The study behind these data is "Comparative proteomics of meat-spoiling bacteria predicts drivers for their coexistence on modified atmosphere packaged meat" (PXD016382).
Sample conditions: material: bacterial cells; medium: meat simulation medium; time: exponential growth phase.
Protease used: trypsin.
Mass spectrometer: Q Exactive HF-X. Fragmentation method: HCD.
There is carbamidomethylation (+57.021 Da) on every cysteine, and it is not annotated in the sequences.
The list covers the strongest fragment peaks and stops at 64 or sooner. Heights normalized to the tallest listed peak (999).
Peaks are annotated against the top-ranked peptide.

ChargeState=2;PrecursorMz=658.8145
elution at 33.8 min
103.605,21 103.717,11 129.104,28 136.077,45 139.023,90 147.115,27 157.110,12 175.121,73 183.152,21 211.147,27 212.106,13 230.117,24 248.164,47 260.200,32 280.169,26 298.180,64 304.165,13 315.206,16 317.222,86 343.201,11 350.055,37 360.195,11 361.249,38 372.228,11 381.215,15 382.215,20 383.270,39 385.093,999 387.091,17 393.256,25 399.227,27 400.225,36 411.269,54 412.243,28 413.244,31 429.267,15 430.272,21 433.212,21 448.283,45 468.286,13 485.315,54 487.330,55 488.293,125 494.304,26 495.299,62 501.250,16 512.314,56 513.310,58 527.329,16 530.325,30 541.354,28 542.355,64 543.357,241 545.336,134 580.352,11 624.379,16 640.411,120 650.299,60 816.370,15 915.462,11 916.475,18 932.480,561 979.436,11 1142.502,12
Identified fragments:
ion	m/z
y1+	175.121
prec-NH3++	650.299
immonium Y	136.077
y3+	501.250
b6+	816.370
b8+	1142.502
y1-H2O+	157.110
b7+	979.436
Candidate sequences:
1. REWTNEYYR | probable
Elemental formula: C59H81N17O18 | Error: +15.1 ppm | Intensity explained: 6% | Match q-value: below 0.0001 | Taxon: Carnobacterium divergens | Neutral mass: 1315.614 Da | Residues whose order the peaks leave open: R1-E6